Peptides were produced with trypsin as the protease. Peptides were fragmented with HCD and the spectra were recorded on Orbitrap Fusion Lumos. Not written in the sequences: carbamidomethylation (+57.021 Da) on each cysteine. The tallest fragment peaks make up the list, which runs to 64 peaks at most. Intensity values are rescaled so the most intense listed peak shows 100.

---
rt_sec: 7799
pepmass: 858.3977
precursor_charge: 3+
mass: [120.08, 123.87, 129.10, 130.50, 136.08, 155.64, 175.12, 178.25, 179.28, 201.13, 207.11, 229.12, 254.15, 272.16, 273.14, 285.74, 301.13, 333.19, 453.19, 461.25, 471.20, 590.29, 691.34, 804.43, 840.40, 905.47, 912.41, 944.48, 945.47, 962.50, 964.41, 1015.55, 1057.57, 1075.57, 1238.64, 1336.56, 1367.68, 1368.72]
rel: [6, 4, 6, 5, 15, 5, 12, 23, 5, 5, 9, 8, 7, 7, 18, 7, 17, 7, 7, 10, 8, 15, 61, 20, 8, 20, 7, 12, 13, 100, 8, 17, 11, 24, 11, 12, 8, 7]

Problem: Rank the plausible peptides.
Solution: NWSTITNM(+15.99)NGAEYIGTITEQSAR
Posterior probability: 0.90

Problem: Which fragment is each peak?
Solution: 136.08 = imm. Y, 175.12 = y1, 254.15 = int IGT-H2O, 272.16 = int IGT, 273.14 = a2, 301.13 = b2, 333.19 = y3, 461.25 = y4, 471.20 = b4-H2O, 590.29 = y5, 691.34 = y6, 804.43 = y7, 905.47 = y8, 944.48 = y9-H2O, 945.47 = y9-NH3, 962.50 = y9, 964.41 = b8, 1057.57 = y10-H2O, 1075.57 = y10, 1238.64 = y11, 1367.68 = y12